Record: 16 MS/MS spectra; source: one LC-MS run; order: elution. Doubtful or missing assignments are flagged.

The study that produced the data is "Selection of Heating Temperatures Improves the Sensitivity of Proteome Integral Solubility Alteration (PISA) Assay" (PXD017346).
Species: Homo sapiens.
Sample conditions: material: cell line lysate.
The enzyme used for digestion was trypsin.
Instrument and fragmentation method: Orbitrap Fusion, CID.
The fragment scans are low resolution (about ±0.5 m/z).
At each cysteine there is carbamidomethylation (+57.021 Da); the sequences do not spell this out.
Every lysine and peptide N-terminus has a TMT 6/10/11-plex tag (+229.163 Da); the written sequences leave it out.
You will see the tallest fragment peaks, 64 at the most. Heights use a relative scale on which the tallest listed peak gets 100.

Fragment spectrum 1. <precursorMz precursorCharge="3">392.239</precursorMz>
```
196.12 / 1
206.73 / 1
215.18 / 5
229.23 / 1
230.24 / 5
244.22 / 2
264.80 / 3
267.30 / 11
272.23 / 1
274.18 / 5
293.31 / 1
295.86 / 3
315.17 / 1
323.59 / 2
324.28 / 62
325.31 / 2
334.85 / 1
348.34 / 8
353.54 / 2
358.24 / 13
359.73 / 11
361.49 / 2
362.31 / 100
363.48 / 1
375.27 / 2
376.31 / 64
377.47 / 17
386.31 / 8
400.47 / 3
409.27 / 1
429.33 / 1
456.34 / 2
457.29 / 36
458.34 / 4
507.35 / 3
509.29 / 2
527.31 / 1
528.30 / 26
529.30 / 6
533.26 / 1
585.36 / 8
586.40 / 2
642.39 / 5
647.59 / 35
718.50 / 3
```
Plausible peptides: {"QVAGT(-18.01)MK": "90%"}
Calculated mass: 1173.6946 Da
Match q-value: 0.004
Protein match: ATP synthase F(1) complex subunit alpha, mitochondrial (ATP5F1A, P25705)
Observed mass: 1173.695 Da
Peak annotations:
295.86: y3 2+
324.28: y4 2+
358.24: b1
359.73: y5 2+
376.31: y1
377.47: y1 isotope
457.29: b2
458.34: b2 isotope
507.35: y2
528.30: b3
529.30: b3 isotope
585.36: b4
586.40: b4 isotope
647.59: y4
718.50: y5

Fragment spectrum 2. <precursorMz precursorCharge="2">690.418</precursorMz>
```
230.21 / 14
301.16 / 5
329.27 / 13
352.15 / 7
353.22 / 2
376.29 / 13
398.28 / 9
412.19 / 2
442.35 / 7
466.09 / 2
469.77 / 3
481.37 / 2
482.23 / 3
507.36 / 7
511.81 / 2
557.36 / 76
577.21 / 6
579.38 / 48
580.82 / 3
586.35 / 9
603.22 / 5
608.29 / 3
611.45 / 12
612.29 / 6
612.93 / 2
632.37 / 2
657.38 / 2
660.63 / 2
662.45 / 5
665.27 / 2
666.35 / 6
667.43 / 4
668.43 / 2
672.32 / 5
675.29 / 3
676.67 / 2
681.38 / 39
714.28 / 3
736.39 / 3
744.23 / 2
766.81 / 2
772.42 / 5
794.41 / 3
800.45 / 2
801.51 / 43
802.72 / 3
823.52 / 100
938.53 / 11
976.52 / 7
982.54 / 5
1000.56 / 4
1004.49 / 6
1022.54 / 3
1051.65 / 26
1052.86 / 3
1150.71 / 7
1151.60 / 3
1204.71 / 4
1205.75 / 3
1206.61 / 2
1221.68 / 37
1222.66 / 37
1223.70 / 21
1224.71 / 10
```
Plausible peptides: {"VLDSGAPIK plus a sodium ion in place of a proton (+21.982 Da), site not determined": "90%"}
Protein match: ATP synthase F(1) complex subunit beta, mitochondrial (ATP5F1B, P06576)
Observed mass: 1378.821 Da
Peak annotations:
301.16: a1
329.27: b1
376.29: y1
442.35: b2
469.77: y7 2+
579.38: b3
586.35: y3
657.38: y4
666.35: b4
681.38: prec-H2O 2+
794.41: b6
801.51: y6
938.53: y7
1004.49: b8
1051.65: y8

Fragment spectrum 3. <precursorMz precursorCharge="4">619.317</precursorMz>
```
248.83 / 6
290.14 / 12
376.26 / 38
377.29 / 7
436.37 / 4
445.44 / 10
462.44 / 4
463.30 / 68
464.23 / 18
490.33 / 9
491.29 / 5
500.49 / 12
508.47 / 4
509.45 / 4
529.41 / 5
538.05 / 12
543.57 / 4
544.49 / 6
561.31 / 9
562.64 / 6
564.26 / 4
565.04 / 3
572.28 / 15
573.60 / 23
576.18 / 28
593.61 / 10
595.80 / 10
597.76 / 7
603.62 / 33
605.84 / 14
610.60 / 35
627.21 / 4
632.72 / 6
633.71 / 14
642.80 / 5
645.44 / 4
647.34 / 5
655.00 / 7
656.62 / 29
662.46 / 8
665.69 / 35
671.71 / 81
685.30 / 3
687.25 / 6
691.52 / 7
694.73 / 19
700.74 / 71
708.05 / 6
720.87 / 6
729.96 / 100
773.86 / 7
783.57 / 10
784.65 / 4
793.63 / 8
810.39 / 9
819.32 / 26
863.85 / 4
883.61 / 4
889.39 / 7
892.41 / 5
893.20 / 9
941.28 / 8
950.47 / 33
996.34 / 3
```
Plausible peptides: {"QTIDN(+0.98)SQGAYQEAFDISK": "90%"}
Calculated mass: 2473.2378 Da
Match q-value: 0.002
Protein match: 14-3-3 protein theta (YWHAQ, P27348)
Observed mass: 2473.239 Da
Peak annotations:
376.26: y1
377.29: y1 isotope
445.44: b6 2+ or y2-H2O
463.30: y2
464.23: y2 isotope
572.28: b3
573.60: b9 2+
576.18: y3
655.00: b10 2+
665.69: y9 2+
687.25: b4
691.52: y4
700.74: y10 2+
783.57: b12 2+
793.63: y12 2+
819.32: b13 2+
889.39: b6

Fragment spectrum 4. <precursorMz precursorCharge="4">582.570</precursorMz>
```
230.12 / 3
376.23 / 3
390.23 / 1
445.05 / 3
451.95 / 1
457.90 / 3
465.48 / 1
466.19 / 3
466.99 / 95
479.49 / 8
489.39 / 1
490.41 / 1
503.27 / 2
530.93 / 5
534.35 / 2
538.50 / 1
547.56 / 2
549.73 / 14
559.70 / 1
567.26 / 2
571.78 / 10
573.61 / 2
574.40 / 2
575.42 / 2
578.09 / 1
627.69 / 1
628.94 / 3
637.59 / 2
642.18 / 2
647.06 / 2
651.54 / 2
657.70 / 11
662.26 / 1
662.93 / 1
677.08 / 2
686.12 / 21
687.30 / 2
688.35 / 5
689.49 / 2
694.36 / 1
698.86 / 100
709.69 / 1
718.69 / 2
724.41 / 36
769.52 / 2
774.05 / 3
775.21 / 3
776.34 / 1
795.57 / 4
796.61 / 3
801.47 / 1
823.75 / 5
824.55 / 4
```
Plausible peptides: {"CLANLRPLLDSGTMGTK, carrying a sodium ion in place of a proton (+21.982 Da) at an undetermined site": "40%"}
Observed mass: 2326.251 Da
Peak annotations:
376.23: y1
479.49: b6 2+
534.35: y3
571.78: y9-H2O 2+
574.40: b3
686.12: y11 2+
688.35: b4
689.49: b4 isotope

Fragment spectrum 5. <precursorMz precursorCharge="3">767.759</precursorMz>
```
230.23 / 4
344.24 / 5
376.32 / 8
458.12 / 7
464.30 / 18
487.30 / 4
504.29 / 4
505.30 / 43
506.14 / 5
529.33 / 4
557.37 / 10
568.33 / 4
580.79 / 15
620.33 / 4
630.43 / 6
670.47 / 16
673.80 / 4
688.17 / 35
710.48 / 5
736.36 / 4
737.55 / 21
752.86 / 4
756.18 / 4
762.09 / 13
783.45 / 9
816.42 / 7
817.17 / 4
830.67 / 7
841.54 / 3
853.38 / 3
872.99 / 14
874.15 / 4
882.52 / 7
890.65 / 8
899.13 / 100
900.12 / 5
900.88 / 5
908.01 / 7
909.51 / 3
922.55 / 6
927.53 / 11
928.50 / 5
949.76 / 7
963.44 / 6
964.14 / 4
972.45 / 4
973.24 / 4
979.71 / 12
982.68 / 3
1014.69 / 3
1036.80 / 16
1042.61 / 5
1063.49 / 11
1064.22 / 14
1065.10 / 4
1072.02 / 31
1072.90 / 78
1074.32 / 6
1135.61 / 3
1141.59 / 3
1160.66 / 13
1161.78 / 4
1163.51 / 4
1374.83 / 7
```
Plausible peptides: no reliable match
Observed mass: 2300.255 Da

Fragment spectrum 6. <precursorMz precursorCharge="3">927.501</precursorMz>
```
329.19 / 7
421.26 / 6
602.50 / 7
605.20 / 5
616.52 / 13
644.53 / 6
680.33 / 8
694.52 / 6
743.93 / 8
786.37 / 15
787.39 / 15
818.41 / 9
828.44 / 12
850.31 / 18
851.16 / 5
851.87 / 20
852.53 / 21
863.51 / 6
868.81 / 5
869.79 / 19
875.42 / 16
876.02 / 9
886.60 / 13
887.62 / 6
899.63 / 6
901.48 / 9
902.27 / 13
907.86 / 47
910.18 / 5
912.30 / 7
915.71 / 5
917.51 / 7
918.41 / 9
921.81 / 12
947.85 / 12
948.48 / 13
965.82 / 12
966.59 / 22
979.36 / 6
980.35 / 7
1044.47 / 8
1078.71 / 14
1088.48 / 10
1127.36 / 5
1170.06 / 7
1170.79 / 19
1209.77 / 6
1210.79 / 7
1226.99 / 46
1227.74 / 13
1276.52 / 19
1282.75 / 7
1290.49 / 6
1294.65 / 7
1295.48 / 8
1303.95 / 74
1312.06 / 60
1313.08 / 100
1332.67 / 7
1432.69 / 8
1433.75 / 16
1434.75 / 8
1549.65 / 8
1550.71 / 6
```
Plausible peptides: {"VLSKPPEGVVSEVEMLSSQER and a sodium ion in place of a proton (+21.982 Da), position not fixed by the fragments": "90%"}
Protein match: A-kinase anchor protein 12 (AKAP12, Q02952)
Observed mass: 2779.481 Da
Peak annotations:
329.19: b1
616.52: b7 2+
694.52: b9 2+
743.93: b10 2+
818.41: y20 3+
850.31: y7
851.87: b12 2+
886.60: b4
887.62: b4 isotope
899.63: y16 2+
901.48: b13 2+
921.81: prec-H2O 3+
947.85: y17 2+
965.82: b14 2+ or b5-H2O
979.36: y8
1078.71: y9
1088.48: b16 2+
1170.06: y19 2+
1226.99: y20 2+
1294.65: y11
1303.95: b20 2+
1549.65: y14
1550.71: y14 isotope

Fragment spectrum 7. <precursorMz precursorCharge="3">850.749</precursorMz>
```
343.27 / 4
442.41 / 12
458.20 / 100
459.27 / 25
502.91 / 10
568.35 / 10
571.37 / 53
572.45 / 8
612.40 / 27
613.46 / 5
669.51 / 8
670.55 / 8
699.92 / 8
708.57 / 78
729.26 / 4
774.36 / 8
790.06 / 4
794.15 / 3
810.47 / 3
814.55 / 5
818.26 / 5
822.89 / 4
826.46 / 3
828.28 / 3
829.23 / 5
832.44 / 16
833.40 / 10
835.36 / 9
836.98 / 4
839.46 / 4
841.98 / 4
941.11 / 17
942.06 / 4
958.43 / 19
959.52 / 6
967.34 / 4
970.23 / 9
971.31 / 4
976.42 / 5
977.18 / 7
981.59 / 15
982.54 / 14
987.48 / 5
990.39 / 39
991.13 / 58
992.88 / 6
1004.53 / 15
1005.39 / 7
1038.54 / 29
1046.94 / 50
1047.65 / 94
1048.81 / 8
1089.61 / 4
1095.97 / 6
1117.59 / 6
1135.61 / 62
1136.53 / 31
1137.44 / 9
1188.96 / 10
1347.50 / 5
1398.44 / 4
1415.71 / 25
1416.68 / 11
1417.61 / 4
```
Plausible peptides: {"IVGIGYN(+0.98)GMPNGCSDDVLPWR": "95%"}
Calculated mass: 2549.2246 Da
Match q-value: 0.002
Protein match: Deoxycytidylate deaminase (DCTD, P32321)
Observed mass: 2549.225 Da
Peak annotations:
343.27: b1
442.41: b2
458.20: y3
459.27: y3 isotope
502.91: b8 2+
568.35: b9 2+
571.37: y4
572.45: y4 isotope
612.40: b4
613.46: b4 isotope
669.51: b5
708.57: y12 2+
814.55: b6-H2O
832.44: b6
833.40: b6 isotope
941.11: b16 2+
970.23: y17 2+
981.59: b17-H2O 2+
990.39: b17 2+
1004.53: b8
1005.39: b8 isotope
1046.94: b18 2+
1117.59: b9-H2O
1135.61: b9
1136.53: b9 isotope
1188.96: b20 2+
1415.71: y12
1416.68: y12 isotope

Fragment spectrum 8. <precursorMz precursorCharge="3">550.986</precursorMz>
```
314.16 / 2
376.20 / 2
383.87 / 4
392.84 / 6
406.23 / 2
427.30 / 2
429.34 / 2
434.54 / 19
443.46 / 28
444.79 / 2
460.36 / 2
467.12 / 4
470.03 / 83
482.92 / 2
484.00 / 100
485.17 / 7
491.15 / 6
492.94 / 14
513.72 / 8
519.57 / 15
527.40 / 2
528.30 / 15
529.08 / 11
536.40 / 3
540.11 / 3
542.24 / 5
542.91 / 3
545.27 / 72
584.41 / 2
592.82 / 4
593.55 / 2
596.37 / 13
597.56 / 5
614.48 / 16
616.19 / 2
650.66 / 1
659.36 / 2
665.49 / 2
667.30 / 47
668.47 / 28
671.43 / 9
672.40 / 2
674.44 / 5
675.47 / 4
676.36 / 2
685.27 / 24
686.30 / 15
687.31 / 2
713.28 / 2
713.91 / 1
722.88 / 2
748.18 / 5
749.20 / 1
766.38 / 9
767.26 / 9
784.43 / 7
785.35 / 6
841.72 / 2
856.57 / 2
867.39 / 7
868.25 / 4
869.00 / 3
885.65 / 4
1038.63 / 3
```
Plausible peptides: unknown
Observed mass: 1649.936 Da

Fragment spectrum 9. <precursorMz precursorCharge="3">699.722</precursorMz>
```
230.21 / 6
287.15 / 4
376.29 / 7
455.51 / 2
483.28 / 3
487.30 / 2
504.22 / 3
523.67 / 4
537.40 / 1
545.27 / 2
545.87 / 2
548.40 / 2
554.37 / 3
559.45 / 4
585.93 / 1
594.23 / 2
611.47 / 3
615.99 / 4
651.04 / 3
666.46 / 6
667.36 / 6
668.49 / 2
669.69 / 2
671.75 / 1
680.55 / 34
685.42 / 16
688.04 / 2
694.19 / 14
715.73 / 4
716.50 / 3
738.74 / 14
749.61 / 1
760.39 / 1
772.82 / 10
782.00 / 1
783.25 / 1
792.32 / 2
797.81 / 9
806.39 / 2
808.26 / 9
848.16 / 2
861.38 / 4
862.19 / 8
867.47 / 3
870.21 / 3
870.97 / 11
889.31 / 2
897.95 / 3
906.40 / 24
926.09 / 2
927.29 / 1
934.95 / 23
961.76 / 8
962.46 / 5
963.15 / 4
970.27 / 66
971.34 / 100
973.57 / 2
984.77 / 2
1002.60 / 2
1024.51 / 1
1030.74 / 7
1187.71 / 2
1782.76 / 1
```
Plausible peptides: {"GPVAGWINALEAYQK with a sodium ion in place of a proton (+21.982 Da); the site is not settled": "90%"}
Protein match: Cytosolic non-specific dipeptidase (CNDP2, Q96KP4)
Observed mass: 2096.144 Da
Peak annotations:
287.15: b1
376.29: y1
483.28: b3
548.40: b9 2+
554.37: b4
594.23: y8 2+
611.47: b5
651.04: y9 2+
680.55: b11 2+
694.19: prec-H2O 3+
738.74: y4
772.82: y11 2+
797.81: b13 2+
808.26: y12 2+
861.38: b14 2+
906.40: y14 2+
1024.51: b8
1187.71: y8

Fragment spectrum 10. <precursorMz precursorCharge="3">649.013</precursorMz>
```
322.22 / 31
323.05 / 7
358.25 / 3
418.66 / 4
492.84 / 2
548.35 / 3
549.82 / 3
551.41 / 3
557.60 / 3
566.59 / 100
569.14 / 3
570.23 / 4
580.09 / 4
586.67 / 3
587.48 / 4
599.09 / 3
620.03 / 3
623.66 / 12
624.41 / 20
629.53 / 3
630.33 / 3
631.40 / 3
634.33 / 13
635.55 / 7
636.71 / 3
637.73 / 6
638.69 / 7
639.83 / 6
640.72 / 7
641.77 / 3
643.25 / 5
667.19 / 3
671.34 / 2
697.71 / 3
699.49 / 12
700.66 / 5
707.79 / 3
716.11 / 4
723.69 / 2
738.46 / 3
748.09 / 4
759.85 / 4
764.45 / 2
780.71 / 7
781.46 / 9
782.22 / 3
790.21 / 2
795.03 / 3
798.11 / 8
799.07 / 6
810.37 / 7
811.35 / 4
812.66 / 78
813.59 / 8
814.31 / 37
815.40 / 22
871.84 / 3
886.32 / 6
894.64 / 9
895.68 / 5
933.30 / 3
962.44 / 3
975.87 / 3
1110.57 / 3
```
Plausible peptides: {"QVLEDFPTISLEFR plus a sodium ion in place of a proton (+21.982 Da), site not determined": "90%"}
Protein match: Squalene synthase (FDFT1, P37268)
Observed mass: 1944.017 Da
Peak annotations:
322.22: y2
358.25: b1
492.84: y8 2+
566.59: y9 2+
623.66: y10 2+
699.49: b4
700.66: b4 isotope
812.66: b12 2+
814.31: b5
815.40: b5 isotope

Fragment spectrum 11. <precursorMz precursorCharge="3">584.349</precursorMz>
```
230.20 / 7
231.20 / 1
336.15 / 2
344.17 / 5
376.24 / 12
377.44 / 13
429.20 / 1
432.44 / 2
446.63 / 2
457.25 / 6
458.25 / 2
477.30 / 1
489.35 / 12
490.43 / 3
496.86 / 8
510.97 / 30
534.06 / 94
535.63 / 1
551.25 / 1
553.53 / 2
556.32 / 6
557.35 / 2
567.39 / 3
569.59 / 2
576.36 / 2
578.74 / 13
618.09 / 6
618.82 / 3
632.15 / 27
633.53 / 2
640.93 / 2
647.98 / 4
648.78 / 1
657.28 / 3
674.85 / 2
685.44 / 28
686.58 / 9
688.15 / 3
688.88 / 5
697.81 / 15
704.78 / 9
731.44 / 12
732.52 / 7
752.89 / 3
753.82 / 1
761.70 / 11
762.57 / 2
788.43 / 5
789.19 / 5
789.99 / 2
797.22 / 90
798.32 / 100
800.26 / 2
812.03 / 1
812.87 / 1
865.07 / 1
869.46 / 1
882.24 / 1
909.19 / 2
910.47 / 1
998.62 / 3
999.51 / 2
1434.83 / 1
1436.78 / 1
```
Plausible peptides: unidentified
Observed mass: 1750.025 Da

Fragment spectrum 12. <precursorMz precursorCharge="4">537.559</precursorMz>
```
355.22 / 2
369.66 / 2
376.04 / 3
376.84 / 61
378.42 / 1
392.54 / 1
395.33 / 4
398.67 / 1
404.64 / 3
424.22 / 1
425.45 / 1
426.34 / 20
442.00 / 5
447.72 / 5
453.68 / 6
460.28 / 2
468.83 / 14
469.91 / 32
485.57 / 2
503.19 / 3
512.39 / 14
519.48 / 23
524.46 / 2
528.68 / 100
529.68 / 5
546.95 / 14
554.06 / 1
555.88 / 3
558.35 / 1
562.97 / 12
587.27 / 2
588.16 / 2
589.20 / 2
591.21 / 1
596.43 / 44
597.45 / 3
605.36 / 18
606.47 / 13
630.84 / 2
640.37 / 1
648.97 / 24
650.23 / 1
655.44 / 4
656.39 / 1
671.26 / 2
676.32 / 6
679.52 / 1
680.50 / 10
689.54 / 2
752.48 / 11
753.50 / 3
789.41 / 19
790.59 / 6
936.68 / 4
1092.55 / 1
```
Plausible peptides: {"FSPDIFSSVSVPPS(-18.01)LK": "80%"}
Observed mass: 2146.207 Da
Peak annotations:
376.84: y5 2+
426.34: y6 2+
468.83: b6 2+
469.91: y7 2+
512.39: b7 2+
519.48: y8 2+
546.95: b8-H2O 2+
555.88: b8 2+
562.97: y9 2+
596.43: b9-H2O 2+
605.36: b9 2+
648.97: b10 2+
655.44: y4
656.39: y4 isotope
676.32: b4
752.48: y5
753.50: y5 isotope
789.41: b5
790.59: b5 isotope

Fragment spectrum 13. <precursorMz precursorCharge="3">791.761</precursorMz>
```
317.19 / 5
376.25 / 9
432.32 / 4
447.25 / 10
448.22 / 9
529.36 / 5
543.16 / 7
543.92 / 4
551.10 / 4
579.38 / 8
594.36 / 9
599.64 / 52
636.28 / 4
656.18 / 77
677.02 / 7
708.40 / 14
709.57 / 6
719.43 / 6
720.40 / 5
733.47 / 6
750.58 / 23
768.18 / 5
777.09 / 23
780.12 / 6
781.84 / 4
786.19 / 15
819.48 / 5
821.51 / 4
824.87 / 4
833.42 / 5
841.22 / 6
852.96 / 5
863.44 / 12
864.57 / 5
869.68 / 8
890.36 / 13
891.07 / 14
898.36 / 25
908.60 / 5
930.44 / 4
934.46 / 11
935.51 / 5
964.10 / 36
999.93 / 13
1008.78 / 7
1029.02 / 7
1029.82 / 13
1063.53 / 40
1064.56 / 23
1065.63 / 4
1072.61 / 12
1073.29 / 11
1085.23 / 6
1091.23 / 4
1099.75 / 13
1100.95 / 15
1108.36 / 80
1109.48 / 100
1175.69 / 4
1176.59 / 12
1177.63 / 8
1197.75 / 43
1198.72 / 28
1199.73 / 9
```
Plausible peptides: no reliable match
Observed mass: 2372.261 Da

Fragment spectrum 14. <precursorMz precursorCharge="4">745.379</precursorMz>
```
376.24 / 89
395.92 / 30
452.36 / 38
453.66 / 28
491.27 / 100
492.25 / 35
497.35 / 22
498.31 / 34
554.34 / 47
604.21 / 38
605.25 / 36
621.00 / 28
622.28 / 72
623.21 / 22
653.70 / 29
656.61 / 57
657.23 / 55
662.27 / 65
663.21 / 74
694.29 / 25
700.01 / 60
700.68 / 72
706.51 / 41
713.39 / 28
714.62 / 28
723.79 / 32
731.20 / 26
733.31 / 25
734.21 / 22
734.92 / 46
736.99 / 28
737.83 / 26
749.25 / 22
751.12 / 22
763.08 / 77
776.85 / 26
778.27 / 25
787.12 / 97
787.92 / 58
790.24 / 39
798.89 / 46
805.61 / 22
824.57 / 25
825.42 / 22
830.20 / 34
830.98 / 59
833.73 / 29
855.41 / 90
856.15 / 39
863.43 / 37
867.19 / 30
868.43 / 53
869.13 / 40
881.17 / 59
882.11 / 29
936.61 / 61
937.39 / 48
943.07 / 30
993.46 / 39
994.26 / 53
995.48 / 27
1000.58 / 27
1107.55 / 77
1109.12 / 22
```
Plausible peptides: not identified
Observed mass: 2977.487 Da

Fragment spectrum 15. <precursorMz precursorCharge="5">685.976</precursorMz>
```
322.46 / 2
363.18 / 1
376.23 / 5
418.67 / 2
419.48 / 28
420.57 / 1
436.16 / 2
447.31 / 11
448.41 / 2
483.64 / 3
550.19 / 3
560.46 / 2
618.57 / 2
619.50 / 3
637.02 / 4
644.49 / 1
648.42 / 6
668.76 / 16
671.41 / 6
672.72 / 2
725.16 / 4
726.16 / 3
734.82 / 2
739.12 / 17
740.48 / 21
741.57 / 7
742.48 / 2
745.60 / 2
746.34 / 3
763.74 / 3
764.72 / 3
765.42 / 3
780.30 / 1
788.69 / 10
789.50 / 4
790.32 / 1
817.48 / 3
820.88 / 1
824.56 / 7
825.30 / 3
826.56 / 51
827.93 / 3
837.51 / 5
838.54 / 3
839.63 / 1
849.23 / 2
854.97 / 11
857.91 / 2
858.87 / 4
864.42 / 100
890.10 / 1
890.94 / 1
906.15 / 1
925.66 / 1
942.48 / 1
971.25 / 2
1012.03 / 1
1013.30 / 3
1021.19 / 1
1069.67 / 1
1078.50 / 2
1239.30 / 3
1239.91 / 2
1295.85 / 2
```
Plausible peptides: {"QRPMFMSEVIQAYETLHANLPPT(-18.01)LAK": "80%"}
Observed mass: 3424.844 Da
Peak annotations:
376.23: y1
419.48: y6 2+
447.31: y2
448.41: y2 isotope
560.46: y3
637.02: y10 2+
668.76: b9 2+
740.48: y5
741.57: y5 isotope
824.56: b12 2+
826.56: b19 3+
837.51: y6
838.54: y6 isotope

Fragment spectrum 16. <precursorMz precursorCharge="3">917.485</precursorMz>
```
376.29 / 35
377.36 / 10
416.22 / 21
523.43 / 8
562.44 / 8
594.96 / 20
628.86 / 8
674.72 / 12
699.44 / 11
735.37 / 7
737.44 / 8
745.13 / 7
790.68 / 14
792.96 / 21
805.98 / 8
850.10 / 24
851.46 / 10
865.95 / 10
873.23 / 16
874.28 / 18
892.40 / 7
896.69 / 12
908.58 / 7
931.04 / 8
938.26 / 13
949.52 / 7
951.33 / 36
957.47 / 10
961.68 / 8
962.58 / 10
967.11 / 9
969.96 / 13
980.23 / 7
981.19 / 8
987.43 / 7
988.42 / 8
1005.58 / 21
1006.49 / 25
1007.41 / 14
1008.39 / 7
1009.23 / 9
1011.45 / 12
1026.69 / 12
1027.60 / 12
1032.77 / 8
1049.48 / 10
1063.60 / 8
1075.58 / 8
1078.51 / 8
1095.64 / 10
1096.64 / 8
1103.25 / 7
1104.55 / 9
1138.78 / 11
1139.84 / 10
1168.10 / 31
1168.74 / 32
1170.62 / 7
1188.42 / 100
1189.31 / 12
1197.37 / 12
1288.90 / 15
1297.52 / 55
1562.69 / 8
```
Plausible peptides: none found
Observed mass: 2749.433 Da